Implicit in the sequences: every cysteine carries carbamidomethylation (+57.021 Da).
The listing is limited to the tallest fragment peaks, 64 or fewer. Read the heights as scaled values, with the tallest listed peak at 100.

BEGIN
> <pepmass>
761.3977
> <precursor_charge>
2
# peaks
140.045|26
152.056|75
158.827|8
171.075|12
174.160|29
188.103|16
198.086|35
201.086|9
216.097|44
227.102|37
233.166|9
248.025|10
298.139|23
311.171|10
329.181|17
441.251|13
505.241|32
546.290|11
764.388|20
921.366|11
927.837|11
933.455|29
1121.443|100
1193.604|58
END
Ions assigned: y7 933.46, y9 +FI 1193.60, b2 +NT 216.10, b3 +I 329.18, b2-H2O 198.09, b3-H2O 311.17, a2 188.10
Peptide matches: {"NTIFINMQHLYK": "very likely, 90%"}
Backbone bonds with an ion: 3 of 11
Organism: Caenorhabditis elegans
Observed mass: 1520.781 Da

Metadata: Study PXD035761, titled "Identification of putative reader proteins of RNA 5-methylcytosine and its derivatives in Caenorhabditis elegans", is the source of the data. Sample from Caenorhabditis elegans. The sample: material: whole worm lysate, RNA bait pulldown; time: gravid adult; medium: NGM plates with E. coli HB101. The proteins were cleaved with trypsin. MS used: Q Exactive. The software merged each recognised isotope cluster into one peak at charge 1.